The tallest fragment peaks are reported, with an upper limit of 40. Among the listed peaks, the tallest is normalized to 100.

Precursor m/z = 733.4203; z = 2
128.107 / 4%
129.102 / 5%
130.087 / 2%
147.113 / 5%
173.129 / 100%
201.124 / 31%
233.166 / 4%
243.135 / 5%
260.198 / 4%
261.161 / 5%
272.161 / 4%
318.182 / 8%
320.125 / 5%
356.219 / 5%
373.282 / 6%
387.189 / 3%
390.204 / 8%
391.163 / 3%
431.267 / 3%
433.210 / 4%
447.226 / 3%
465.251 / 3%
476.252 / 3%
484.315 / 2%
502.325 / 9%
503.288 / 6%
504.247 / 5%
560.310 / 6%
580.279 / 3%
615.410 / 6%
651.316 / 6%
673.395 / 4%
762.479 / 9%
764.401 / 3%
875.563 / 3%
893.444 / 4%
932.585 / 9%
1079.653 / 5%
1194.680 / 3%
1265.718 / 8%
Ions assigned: 129.102 = y1-H2O | 130.087 = y1-NH3 | 147.113 = y1 | 173.129 = a2 | 201.124 = b2 | 233.166 = LF-CO internal | 243.135 = IE internal | 260.198 = y2 | 261.161 = LF internal | 272.161 = b3 | 318.182 = FGL internal | 320.125 = DFG internal | 356.219 = IEL internal | 373.282 = y3 | 387.189 = b4 | 390.204 = FIE internal | 391.163 = ADFG internal | 431.267 = GLFI internal | 433.210 = VADF internal | 465.251 = FGLF internal | 484.315 = y4-H2O | 502.325 = y4 | 503.288 = LFIE internal | 615.410 = y5 | 762.479 = y6 | 875.563 = y7 | 932.585 = y8 | 1079.653 = y9 | 1194.680 = y10 | 1265.718 = y11
What it could be: {"TVADFGLFIELIK": 0.99}
Formula: C71H112N14O19
Calculated monoisotopic mass: 1464.8228 Da
Explained intensity: 87%
Cleavages seen: 11 of 12
Protein match: 4-hydroxy-3-methylbut-2-enyl diphosphate reductase (ispH, Q8RI52)
Protein positions: 742-754
Organism: Fusobacterium nucleatum

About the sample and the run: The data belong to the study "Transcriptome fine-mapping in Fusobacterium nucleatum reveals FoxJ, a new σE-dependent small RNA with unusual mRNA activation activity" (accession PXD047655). Material from Fusobacterium nucleatum subsp. nucleatum ATCC 23726 was analysed. Recorded for this sample: strain: ATCC 23726; material: cells; genome: NZ_CP028109.1. enzyme=trypsin. Instrument = Orbitrap Fusion; fragmentation = HCD.